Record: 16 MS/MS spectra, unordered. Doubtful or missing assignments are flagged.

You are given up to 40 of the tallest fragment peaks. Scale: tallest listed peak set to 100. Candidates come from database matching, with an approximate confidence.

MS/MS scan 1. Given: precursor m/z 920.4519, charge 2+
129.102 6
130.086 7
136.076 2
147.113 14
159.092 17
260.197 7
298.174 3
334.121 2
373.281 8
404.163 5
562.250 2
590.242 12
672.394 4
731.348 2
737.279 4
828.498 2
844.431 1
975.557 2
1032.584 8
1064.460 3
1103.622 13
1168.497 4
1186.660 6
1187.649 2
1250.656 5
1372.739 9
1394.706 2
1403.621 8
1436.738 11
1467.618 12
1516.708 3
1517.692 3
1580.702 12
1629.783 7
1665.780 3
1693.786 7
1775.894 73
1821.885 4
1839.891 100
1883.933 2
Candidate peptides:
  C(+39.99)FIWM(+15.99)AGFRPSDLIK (70%)
Marked peaks: 129.102 y1-18, 130.086 y1-17, 147.113 y1, 159.092 imm W, 260.197 y2, 373.281 y3, 404.163 b3, 562.250 a4, 590.242 b4, 672.394 y6, 737.279 b5, 828.498 y7, 975.557 y8, 1032.584 y9, 1103.622 y10, 1168.497 b9, 1186.660 y11-64, 1250.656 y11, 1372.739 y12-64, 1403.621 b12-64, 1436.738 y12, 1467.618 b12, 1516.708 b13-64, 1580.702 b13, 1629.783 b14-64, 1693.786 b14, 1839.891 precursor

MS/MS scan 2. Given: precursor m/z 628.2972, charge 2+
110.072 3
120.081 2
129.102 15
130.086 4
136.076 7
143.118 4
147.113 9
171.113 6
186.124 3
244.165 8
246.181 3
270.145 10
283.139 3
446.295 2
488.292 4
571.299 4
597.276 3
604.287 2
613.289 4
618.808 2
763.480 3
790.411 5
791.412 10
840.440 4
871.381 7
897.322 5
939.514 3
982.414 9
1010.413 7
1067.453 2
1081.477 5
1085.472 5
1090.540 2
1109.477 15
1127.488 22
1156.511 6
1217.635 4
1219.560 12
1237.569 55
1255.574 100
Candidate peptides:
  VAVDGQSDSIVK and a calcium ion in place of two protons (+37.947 Da), position not fixed by the fragments (90%)
Marked peaks: 129.102 y1-18, 130.086 y1-17, 143.118 a2, 147.113 y1, 171.113 b2, 246.181 y2, 446.295 y4, 871.381 y8, 897.322 b9, 982.414 a10, 1010.413 b10, 1067.453 y10-18, 1081.477 a11, 1085.472 y10, 1109.477 b11, 1156.511 y11, 1255.574 precursor

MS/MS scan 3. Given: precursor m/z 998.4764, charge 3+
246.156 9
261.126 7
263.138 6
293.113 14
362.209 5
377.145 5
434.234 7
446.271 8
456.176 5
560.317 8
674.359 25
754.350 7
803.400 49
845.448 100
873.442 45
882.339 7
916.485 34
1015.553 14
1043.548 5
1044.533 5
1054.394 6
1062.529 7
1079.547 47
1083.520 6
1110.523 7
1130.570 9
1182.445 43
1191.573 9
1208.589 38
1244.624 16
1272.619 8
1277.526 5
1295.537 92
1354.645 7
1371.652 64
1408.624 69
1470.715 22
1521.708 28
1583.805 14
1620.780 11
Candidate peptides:
  LYGC(+57.02)C(+57.02)VEGDQLLLVYEYLENNSLAR with an M+2 precursor (99%)
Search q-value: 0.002
Marked peaks: 246.156 y2, 263.138 internal VY, 293.113 internal YE, 446.271 y4, 456.176 internal YEY, 560.317 y5, 674.359 y6, 803.400 y7, 916.485 y8, 1054.394 b9, 1062.529 y9-17, 1079.547 y9, 1182.445 b10, 1191.573 y10-17, 1208.589 y10, 1277.526 b11-18, 1295.537 b11, 1371.652 y11, 1408.624 b12, 1470.715 y12, 1521.708 b13, 1583.805 y13, 1620.780 b14

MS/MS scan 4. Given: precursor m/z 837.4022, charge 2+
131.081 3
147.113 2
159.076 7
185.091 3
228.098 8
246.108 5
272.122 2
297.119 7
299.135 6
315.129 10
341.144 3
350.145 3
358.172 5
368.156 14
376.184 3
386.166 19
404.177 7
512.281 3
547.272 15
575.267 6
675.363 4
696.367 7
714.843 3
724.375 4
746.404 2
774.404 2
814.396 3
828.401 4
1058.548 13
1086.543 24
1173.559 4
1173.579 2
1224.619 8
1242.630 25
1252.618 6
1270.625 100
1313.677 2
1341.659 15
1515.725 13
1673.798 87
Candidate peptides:
  SASSAPS(+27.99)PSQAKPSSEK (45%)
  SASSAPSPS(+27.99)QAKPSSEK (40%)
The peaks do not settle the modification site.
Marked peaks (first sequence): 131.081 a2, 147.113 y1, 159.076 b2, 185.091 internal PS, 228.098 b3-18, 246.108 b3, 272.122 internal PSS, 315.129 b4-18, 376.184 a5, 386.166 b5-18, 404.177 b5, 512.281 internal PSQAK, 547.272 y5, 675.363 y6, 746.404 y7, 828.401 precursor-18^2+, 1058.548 y10, 1173.579 y11, 1252.618 y12-18, 1270.625 y12, 1341.659 y13, 1515.725 y15, 1673.798 precursor

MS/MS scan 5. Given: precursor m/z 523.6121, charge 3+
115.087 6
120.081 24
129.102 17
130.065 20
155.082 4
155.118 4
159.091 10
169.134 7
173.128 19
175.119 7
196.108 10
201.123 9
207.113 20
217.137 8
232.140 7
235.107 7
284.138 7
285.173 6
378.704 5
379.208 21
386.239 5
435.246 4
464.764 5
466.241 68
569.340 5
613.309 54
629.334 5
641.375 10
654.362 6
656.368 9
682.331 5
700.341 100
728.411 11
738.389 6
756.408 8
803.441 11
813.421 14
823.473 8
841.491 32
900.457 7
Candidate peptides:
  (+27.99)-TKKPWSLSFSFGR (70%)
  TKK(+27.99)PWSLSFSFGR (10%)
  T(+27.99)KKPWSLSFSFGR (5%)
  TK(+27.99)KPWSLSFSFGR (5%)
The peaks do not settle the modification site.
Marked peaks (first sequence): 120.081 imm F, 159.091 imm W, 173.128 internal SL-28, 175.119 y1, 201.123 internal SL, 207.113 internal SF-28, 232.140 y2, 235.107 internal SF, 284.138 internal PW, 378.704 b6^2+, 379.208 y3, 386.239 b3, 435.246 b7^2+, 466.241 y4, 613.309 y5, 682.331 y6-18, 700.341 y6, 728.411 a6, 738.389 b6-18, 756.408 b6, 813.421 y7, 900.457 y8

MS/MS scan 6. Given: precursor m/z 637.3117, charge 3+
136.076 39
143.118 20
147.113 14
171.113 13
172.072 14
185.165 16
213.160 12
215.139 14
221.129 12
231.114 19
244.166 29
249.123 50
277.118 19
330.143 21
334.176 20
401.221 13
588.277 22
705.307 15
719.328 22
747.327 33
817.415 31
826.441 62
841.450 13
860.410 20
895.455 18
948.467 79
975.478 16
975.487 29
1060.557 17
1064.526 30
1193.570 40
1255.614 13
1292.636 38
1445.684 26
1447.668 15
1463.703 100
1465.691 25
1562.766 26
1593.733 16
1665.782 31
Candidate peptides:
  EFAVGNVETHFIEHH(+15.99)K (15%)
  EFAVGNVETHFIEH(+15.99)HK (15%)
  EFAVGNVETH(+15.99)FIEHHK (10%)
The peaks do not settle the modification site.
Marked peaks (first sequence): 143.118 internal AV-28, 147.113 y1, 171.113 internal AV, 172.072 internal GN, 249.123 a2, 277.118 b2, 330.143 b3-18, 588.277 y9-18^2+, 1064.526 y8, 1193.570 y9, 1292.636 y10, 1445.684 y12-18, 1463.703 y12, 1562.766 y13, 1593.733 b14-17

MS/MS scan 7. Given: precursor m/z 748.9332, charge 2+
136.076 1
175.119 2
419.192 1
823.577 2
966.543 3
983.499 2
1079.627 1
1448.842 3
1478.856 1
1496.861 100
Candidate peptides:
  (+27.99)-SREC(+57.02)LPLVLIIR (25%)
  S(+27.99)REC(+57.02)LPLVLIIR (10%)
The peaks do not settle the modification site.
Marked peaks (first sequence): 175.119 y1, 823.577 y7, 983.499 b8, 1496.861 precursor

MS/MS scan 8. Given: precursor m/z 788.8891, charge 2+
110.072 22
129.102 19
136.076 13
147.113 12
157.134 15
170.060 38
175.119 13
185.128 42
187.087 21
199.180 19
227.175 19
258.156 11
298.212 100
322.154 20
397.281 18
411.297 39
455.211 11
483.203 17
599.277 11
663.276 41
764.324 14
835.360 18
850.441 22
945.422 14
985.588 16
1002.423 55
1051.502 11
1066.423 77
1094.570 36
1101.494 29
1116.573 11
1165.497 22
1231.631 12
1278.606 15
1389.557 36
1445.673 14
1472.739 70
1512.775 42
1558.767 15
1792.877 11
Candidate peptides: none found

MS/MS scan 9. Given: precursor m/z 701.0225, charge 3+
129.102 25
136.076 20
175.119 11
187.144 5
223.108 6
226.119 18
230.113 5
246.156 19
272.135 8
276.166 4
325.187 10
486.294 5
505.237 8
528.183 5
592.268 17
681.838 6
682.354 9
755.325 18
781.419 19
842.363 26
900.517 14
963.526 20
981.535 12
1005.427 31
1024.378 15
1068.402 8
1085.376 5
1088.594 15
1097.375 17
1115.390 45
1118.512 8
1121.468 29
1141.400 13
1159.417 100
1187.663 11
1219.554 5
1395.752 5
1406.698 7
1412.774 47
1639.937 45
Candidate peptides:
  LAKPDAANVTIYSYSSGDAR with an M+2 precursor (99%)
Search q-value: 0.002
Marked peaks: 136.076 imm Y, 175.119 y1, 246.156 y2, 325.187 b7-18^2+, 505.237 y5, 592.268 y6, 755.325 y7, 781.419 b8, 842.363 y8, 963.526 b10-18, 981.535 b10, 1005.427 y9, 1118.512 y10, 1219.554 y11

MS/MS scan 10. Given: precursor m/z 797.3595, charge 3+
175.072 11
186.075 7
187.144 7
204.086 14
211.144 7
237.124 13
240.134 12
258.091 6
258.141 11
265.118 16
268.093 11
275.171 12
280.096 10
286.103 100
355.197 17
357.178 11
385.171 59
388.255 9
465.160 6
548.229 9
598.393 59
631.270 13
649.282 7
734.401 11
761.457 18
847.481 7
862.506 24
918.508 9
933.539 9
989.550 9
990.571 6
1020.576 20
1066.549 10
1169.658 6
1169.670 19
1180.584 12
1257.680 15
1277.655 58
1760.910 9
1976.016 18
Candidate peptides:
  (+27.99)-EQVYTYADDPC(+57.02)SATYPLIQK (90%)
Error: -9.1 ppm; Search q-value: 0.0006
Marked peaks: 211.144 internal PL, 237.124 internal YT-28, 258.091 internal PC(+57.02), 258.141 y2-17, 265.118 internal YT, 268.093 b2-18, 275.171 y2, 286.103 b2, 357.178 a3, 385.171 b3, 388.255 y3, 465.160 internal YADD, 548.229 b4, 598.393 y5, 631.270 b5-18, 649.282 b5, 761.457 y6, 862.506 y7, 933.539 y8, 1020.576 y9, 1277.655 y11

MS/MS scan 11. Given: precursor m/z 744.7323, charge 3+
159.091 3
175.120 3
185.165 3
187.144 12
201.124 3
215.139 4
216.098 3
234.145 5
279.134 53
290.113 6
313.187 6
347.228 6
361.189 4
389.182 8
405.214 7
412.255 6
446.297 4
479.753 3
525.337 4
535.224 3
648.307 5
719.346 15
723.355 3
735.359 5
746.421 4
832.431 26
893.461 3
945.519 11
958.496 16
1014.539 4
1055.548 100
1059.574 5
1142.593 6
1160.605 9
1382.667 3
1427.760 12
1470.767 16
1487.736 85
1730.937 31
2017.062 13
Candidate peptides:
  IAQVILEQNYDEQQIVLSK with an M+1 precursor (55%)
  IAQVILEQN(+0.98)YDEQQIVLSK (20%)
  IAQVILEQ(+0.98)NYDEQQIVLSK (5%)
The 1 Da shift has two readings: isotope or deamidation.
Marked peaks (first sequence): 215.139 y4-17^2+, 234.145 y2, 313.187 b3, 347.228 y3, 412.255 b4, 446.297 y4, 525.337 b5, 1059.574 y9

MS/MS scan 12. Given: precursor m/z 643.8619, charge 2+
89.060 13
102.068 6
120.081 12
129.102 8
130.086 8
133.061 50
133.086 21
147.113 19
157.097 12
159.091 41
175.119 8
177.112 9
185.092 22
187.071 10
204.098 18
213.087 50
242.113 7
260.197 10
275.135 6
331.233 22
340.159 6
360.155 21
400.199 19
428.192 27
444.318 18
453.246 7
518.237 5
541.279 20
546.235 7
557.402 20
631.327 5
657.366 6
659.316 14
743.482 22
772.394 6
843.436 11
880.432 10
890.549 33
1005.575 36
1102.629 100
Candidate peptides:
  (+27.99)-GVPDFWLIALK (85%)
Error: +1.7 ppm; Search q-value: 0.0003
Marked peaks: 120.081 imm F, 129.102 y1-18, 130.086 y1-17, 147.113 y1, 157.097 a2, 159.091 imm W, 185.092 b2, 213.087 internal PD, 260.197 y2, 331.233 y3, 360.155 internal PDF, 444.318 y4, 546.235 internal PDFW, 557.402 y5, 659.316 internal PDFWL, 743.482 y6, 890.549 y7, 1005.575 y8, 1102.629 y9

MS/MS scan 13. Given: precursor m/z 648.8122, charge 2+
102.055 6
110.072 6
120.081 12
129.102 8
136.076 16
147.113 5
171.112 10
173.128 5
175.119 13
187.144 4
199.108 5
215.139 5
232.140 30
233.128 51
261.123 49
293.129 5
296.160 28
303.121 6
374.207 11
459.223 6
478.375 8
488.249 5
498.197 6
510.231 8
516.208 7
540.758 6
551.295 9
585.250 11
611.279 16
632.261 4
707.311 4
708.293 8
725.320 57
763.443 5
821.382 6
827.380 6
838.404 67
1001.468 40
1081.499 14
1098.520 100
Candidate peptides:
  (+27.99)-GIPYLNTYDGR (90%)
Error: -3.7 ppm; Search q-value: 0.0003
Marked peaks: 136.076 imm Y, 171.112 a2, 175.119 y1, 199.108 b2, 232.140 y2, 233.128 internal PY-28, 261.123 internal PY, 296.160 b3, 374.207 internal IPY, 459.223 b4, 488.249 internal PYLN, 510.231 y4, 540.758 y9-18^2+, 611.279 y5, 707.311 y6-18, 708.293 y6-17, 725.320 y6, 821.382 y7-17, 838.404 y7, 1001.468 y8, 1081.499 y9-17, 1098.520 y9

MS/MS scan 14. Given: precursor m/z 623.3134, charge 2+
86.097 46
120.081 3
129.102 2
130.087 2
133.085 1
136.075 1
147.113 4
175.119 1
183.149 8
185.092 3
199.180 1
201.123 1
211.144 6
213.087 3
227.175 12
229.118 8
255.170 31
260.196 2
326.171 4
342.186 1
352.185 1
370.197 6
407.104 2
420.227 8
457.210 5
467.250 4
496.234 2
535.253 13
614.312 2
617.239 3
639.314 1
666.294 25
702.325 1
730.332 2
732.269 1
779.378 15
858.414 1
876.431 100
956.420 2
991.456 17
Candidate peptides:
  (+27.99)-LIDPLMDC(+57.02)LK (85%)
Error: -1.8 ppm; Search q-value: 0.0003
Marked peaks: 86.097 imm L/I, 129.102 y1-18, 130.087 y1-17, 147.113 y1, 183.149 internal PL-28, 185.092 internal DP-28, 201.123 internal ID-28, 211.144 internal PL, 213.087 internal DP, 227.175 a2, 229.118 internal ID, 255.170 b2, 260.196 y2, 326.171 internal IDP, 342.186 internal PLM, 352.185 b3-18, 370.197 b3, 407.104 internal MDC(+57.02), 420.227 y3, 457.210 internal DPLM, 467.250 b4, 496.234 y8^2+, 535.253 y4, 614.312 precursor-18^2+, 617.239 internal PLMDC(+57.02), 666.294 y5, 779.378 y6, 858.414 y7-18, 876.431 y7, 991.456 y8

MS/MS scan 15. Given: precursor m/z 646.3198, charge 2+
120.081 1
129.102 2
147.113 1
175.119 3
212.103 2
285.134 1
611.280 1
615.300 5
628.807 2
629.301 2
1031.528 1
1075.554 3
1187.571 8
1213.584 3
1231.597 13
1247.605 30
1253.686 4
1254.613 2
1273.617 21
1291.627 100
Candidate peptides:
  SEVVAEIHTLR, carrying a calcium ion in place of two protons (+37.947 Da) at an undetermined site (40%)
Marked peaks: 175.119 y1, 1075.554 y9, 1187.571 y10-17, 1291.627 precursor

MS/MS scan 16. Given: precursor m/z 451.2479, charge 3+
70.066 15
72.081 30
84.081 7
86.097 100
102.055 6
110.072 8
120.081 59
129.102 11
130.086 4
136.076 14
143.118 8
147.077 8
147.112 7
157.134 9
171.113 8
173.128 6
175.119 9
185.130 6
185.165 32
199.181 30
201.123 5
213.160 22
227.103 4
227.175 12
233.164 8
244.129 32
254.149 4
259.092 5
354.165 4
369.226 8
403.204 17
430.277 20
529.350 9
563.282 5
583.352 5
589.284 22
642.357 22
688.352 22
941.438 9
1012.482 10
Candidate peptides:
  ILLASIES(+27.99)HANR (20%)
  ILLAS(+27.99)IESHANR (15%)
The peaks do not settle the modification site.
Marked peaks (first sequence): 86.097 imm L/I, 102.055 imm E, 110.072 imm H, 175.119 y1, 199.181 a2, 227.175 b2, 563.282 y10^2+, 941.438 y8, 1012.482 y9

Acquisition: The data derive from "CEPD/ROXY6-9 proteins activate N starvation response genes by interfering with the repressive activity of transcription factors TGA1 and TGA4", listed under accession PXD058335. Organism: Arabidopsis thaliana. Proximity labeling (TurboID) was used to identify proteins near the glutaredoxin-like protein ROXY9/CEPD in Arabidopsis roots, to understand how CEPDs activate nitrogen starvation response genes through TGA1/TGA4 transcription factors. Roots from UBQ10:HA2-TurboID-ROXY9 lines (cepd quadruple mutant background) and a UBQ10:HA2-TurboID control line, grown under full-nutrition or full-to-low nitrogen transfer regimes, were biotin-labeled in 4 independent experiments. Digest: trypsin. Mass spectrometer: Q Exactive HF. Multiply charged fragments may be listed at their singly charged m/z, since the data were charge-deconvoluted.